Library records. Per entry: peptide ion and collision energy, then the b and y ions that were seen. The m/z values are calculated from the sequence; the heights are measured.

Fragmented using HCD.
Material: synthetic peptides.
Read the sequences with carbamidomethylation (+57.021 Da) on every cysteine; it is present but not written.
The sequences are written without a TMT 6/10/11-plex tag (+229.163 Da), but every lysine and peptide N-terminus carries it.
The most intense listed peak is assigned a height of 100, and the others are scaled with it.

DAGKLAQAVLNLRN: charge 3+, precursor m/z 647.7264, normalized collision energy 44
133.061 8 y(1)
289.162 9 y(2)
345.197 83 b(1)
402.246 13 y(3)
415.760 45 b(4)++
416.234 14 b(2)
472.302 40 b(5)++
473.256 15 b(3)
507.821 50 b(6)++
571.850 100 b(7)++
607.369 86 b(8)++
629.373 11 y(5)
656.903 28 b(9)++
713.445 10 b(10)++
728.441 7 y(6)
734.962 2 y(11)++
763.472 2 y(12)++
770.467 10 b(11)++
798.991 3 y(13)++
799.478 15 y(7)
827.009 4 b(12)++
830.514 4 b(4)
927.537 6 y(8)
998.574 10 y(9)
1014.635 2 b(6)
1111.658 6 y(10)
1142.693 3 b(7)

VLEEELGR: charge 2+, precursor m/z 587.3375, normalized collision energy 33
175.119 40 y(1)
232.140 7 y(2)
329.239 52 b(1)
345.224 72 y(3)
442.323 20 b(2)
474.267 31 y(4)
571.365 45 b(3)
603.310 31 y(5)
700.408 51 b(4)
732.352 15 y(6)
829.450 100 b(5)
845.436 67 y(7)
942.535 28 b(6)
999.556 24 b(7)

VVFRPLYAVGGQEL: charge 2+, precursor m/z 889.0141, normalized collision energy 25
132.102 2 y(1)
261.145 4 y(2)
329.239 19 b(1)
389.203 3 y(3)
428.307 8 b(2)
503.246 6 y(5)
552.842 4 b(7)++
575.375 3 b(3)
588.361 5 b(8)++
602.314 9 y(6)
637.895 14 b(9)++
666.406 5 b(10)++
673.352 4 y(7)
694.916 4 b(11)++
731.477 8 b(4)
758.945 39 b(12)++
823.467 100 b(13)++
836.415 3 y(8)
941.613 3 b(6)
1046.552 5 y(10)
1104.677 5 b(7)
1175.714 5 b(8)
1202.653 4 y(11)
1274.782 11 b(9)
1331.804 2 b(10)
1349.721 4 y(12)
1388.825 2 b(11)
1448.790 10 y(13)
1516.884 3 b(12)

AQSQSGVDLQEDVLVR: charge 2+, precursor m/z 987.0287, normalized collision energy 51
175.119 100 y(1)
274.187 14 y(2)
301.207 90 b(1)
387.271 10 y(3)
429.266 59 b(2)
486.340 35 y(4)
516.298 27 b(3)
601.367 5 y(5)
644.357 22 b(4)
730.409 2 y(6)
731.389 15 b(5)
788.410 22 b(6)
887.478 4 b(7)
971.552 3 y(8)
1002.505 18 b(8)

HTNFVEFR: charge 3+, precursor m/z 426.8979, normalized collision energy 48
175.119 89 y(1)
184.118 82 b(1)++
234.642 13 b(2)++
291.664 9 b(3)++
322.187 88 y(2)
367.229 100 b(1)
451.230 22 y(3)
468.277 13 b(2)
550.298 11 y(4)
582.320 9 b(3)
697.367 3 y(5)

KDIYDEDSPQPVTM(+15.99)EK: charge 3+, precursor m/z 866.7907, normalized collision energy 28
294.218 1 b(1)++
351.731 21 b(2)++
376.276 12 y(1)
377.204 8 y(4)++
408.273 5 b(3)++
475.265 80 y(6)++
489.805 6 b(4)++
505.318 9 y(2)
539.294 2 y(7)++
547.318 48 b(5)++
587.428 2 b(1)
587.821 42 y(8)++
611.840 11 b(6)++
631.337 7 y(9)++
652.354 9 y(3)
669.353 80 b(7)++
702.455 4 b(2)
712.869 51 b(8)++
753.401 26 y(4)
761.396 11 b(9)++
815.539 1 b(3)
825.425 100 b(10)++
852.470 7 y(5)
873.951 3 b(11)++
923.485 11 b(12)++
949.523 43 y(6)
974.009 3 b(13)++
978.602 1 b(4)
1077.581 3 y(7)
1093.629 3 b(5)
1174.634 6 y(8)
1261.666 5 y(9)
1337.699 5 b(7)
1424.731 8 b(8)
1649.842 2 b(10)

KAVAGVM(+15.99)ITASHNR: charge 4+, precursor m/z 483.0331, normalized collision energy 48
175.119 17 y(1)
213.614 4 y(3)++
257.130 2 y(4)++
289.162 5 y(2)
294.218 5 b(1)++
329.736 13 b(2)++
379.270 27 b(3)++
414.789 31 b(4)++
426.221 5 y(3)
443.300 100 b(5)++
492.834 24 b(6)++
513.253 10 y(4)
566.352 2 b(7)++
584.290 11 y(5)
587.428 2 b(1)
658.465 2 b(2)
685.338 9 y(6)
757.534 2 b(3)
798.422 2 y(7)
828.571 3 b(4)
885.592 6 b(5)

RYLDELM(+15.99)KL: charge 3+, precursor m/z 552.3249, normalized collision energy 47
132.102 3 y(1)
193.639 14 b(1)++
275.171 6 b(2)++
331.713 6 b(3)++
386.271 11 b(1)
389.226 100 b(4)++
453.748 26 b(5)++
489.360 21 y(2)
510.290 5 b(6)++
549.335 3 b(2)
662.419 4 b(3)
777.446 20 b(4)
906.488 10 b(5)
1019.572 3 b(6)

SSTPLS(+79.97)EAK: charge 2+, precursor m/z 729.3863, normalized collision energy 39
317.202 53 b(1)
376.276 71 y(1)
404.234 72 b(2)
447.313 54 y(2)
505.282 100 b(3)
576.355 23 y(3)
602.335 7 b(4)
715.419 18 b(5)

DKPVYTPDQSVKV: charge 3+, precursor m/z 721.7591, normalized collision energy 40
345.197 54 b(1)
351.731 33 b(2)++
400.258 22 b(3)++
449.792 100 b(4)++
475.344 86 y(2)
501.295 6 y(7)++
531.323 91 b(5)++
551.819 2 y(8)++
574.413 28 y(3)
581.847 45 b(6)++
661.445 43 y(4)
687.887 30 b(8)++
702.455 23 b(2)
751.916 6 b(9)++
789.503 35 y(5)
795.432 5 b(10)++
799.508 6 b(3)
844.967 1 b(11)++
898.576 17 b(4)
904.530 25 y(6)
910.040 5 y(12)++
1001.583 45 y(7)
1061.640 13 b(5)
1102.631 7 y(8)
1162.687 8 b(6)
1265.694 5 y(9)
1374.767 3 b(8)
1461.815 4 y(11)
1589.858 1 b(10)

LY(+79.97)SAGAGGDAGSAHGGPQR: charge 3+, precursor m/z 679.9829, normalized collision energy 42
175.119 29 y(1)
326.170 51 y(6)++
343.254 20 b(1)
361.688 6 y(7)++
400.230 11 y(3)
405.204 5 y(8)++
433.715 11 y(9)++
457.252 19 y(4)
469.234 8 y(10)++
514.273 100 y(5)
586.284 15 b(2)
651.332 49 y(6)
673.316 37 b(3)
722.369 20 y(7)
744.353 35 b(4)
801.375 79 b(5)
809.401 17 y(8)
866.423 32 y(9)
872.412 27 b(6)
929.433 7 b(7)
937.460 18 y(10)
986.455 9 b(8)
1101.482 23 b(9)
1166.530 9 y(13)
1387.609 6 b(13)